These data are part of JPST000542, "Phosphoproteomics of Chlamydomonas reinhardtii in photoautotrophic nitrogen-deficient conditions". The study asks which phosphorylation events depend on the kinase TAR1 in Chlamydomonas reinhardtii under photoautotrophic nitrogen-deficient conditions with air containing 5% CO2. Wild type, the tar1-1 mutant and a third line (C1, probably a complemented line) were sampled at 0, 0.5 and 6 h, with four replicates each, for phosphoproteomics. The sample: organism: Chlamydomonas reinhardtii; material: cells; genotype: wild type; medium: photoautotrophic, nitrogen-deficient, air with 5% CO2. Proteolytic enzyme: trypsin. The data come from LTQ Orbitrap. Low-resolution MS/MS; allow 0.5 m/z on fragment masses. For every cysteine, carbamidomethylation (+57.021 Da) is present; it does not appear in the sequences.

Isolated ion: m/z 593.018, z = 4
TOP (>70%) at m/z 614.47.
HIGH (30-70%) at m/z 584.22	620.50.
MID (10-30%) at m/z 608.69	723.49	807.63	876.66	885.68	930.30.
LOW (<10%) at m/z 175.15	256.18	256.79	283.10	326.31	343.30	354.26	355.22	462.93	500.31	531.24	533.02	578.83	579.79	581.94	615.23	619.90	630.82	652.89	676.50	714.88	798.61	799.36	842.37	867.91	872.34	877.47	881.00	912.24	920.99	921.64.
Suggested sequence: QELES[Phospho]LRSSS[Phospho]PAPASSAPAPAR
Estimated confidence: 0.25
Next best: QELESLRSS[Phospho]S[Phospho]PAPASSAPAPAR 0.20; QELESLRS[Phospho]SS[Phospho]PAPASSAPAPAR 0.15; QELES[Phospho]LRSS[Phospho]SPAPASSAPAPAR 0.05
Peaks accounted for for the leading candidate: b16-H2O 2+ = 885.68 | b14 2+ = 807.63 | b12 2+ = 723.49 | b17 2+ = 930.30 | y3 = 343.30 | y5 2+ = 256.18 | y1 = 175.15 | b4 = 500.31 | b17-H3PO4 2+ = 881.00 | b3-NH3 = 354.26